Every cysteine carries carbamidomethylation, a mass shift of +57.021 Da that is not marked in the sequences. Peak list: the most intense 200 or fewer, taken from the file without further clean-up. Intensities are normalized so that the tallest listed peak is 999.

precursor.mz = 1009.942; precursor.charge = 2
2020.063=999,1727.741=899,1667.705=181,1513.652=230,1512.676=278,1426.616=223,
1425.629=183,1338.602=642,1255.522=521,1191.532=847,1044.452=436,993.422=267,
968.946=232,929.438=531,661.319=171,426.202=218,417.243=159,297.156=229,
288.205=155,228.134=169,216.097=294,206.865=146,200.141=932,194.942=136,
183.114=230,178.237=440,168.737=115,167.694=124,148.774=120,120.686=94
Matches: {"QVSQSSFFDNAM[+15.9949]EDELR": 0.90}
Mods: oxidation on M12
Calculated monoisotopic mass: 2017.8687 Da
Taxon: Trichoplusia ni
Neutral mass: 2017.869 Da
Stretches of unproven order: Q1-V2, S3-F7, F8-D9, N10-M12, E13-D14, L16-R17
Ion assignments:
a2: 200.14
b2: 228.13
y2: 288.21
b3-18: 297.16
y3: 417.24
b4-17: 426.20
y5: 661.32
y8: 993.42
y9-64: 1044.45
y10-64: 1191.53
y10: 1255.52
y11-64: 1338.60
y12-64: 1425.63
y15-64: 1727.74

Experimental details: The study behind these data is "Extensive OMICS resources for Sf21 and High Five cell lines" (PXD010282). Species listed for the study: Spodoptera frugiperda and Trichoplusia ni. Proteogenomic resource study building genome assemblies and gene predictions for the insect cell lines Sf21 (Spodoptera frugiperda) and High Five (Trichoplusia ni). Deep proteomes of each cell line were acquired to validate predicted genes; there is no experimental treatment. Proteins were cut into peptides with trypsin. Where isotope peaks gave a fragment's charge, it was converted to its singly charged m/z.